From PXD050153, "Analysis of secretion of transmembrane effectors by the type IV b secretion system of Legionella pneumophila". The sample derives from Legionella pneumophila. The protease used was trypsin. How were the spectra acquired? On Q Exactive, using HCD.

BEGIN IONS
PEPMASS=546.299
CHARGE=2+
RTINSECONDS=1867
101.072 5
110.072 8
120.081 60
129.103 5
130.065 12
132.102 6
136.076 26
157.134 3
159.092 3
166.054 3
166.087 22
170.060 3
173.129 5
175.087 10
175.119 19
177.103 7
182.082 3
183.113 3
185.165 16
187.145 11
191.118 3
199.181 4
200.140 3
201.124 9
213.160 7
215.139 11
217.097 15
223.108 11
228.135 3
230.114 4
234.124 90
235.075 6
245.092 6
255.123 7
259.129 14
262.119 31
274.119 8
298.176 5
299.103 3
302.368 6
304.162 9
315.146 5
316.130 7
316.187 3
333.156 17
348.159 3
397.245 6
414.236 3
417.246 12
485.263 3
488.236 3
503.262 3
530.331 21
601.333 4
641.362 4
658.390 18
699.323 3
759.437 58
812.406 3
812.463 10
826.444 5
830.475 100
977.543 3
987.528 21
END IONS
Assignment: NFATQLIER (0.99)
Modified residues: none
Formula: C48H78N14O15
Theoretical neutral mass: 1090.5771 Da
Matched intensity: 60%
Backbone bonds with an ion: 8 of 8
Stretches of unproven order: none
Fragment assignments:
ion	m/z
imm Q	101.072
imm F	120.081
y1	175.119
int(TQ)	230.114
a2	234.124
b2-17	245.092
b2	262.119
y2	304.162
b3-18	315.146
b3-17	316.130
b3	333.156
int(ATQL)	414.236
y3	417.246
y4	530.331
y5-17	641.362
y5	658.390
y6	759.437
y7-18	812.463
y7	830.475
y8	977.543